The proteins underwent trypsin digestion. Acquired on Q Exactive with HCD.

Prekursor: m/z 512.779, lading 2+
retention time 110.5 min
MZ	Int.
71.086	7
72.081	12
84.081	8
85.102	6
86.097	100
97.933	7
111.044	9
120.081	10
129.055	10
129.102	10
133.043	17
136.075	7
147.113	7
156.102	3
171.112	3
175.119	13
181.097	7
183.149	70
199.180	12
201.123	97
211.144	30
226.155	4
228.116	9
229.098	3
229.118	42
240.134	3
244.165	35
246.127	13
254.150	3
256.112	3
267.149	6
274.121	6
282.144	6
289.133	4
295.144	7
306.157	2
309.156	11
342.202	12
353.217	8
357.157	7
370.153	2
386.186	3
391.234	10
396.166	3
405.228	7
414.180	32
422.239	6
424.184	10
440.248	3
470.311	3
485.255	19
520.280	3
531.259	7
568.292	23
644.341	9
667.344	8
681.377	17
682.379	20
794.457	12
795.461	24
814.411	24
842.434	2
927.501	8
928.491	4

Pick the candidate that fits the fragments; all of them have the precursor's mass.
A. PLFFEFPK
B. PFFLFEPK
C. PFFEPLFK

PLFFEFPK, choice A. Matching b and y ions: 8 for A, 4 for B and 2 for C.

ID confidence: very high
Fragment matches:
  84.08 Imm-K-17
  86.10 Imm-L/I
  120.08 Imm-F
  129.10 y1-18
  147.11 y1
  183.15 a2
  211.14 b2
  226.16 y2-18
  244.17 y2
  391.23 y3
  424.18 internal FFE
  520.28 y4
  667.34 y5
  814.41 y6
  927.50 y7